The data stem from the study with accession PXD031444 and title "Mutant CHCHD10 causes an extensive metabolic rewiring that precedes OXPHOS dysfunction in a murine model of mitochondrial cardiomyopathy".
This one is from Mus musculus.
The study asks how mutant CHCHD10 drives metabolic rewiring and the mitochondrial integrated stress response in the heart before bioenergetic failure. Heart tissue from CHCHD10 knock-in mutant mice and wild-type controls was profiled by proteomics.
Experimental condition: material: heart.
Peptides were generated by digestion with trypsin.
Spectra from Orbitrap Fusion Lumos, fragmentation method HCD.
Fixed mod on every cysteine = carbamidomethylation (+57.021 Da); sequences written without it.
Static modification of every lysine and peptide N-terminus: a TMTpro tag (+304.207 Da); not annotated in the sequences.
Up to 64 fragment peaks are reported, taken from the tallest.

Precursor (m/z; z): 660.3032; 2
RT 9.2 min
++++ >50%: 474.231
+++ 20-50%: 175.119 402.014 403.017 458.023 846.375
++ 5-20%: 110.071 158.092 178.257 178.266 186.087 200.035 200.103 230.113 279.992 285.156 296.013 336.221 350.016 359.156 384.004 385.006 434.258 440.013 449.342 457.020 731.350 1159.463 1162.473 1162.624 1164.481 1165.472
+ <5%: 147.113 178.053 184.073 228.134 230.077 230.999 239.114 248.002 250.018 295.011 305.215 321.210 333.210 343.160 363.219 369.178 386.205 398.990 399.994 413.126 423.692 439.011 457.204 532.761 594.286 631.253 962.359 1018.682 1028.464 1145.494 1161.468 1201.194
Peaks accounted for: 110.07 (imm. H), 158.09 (y1-NH3), 175.12 (y1), 305.22 (intact tag), 413.13 (int. CHD), 423.69 (b4++), 434.26 (b1), 457.20 (y4-NH3), 474.23 (y4), 594.29 (b2), 731.35 (b3), 846.38 (b4), 1145.49 (b7)
Peptide candidates:
1. ECHDPSDR | likely, 80%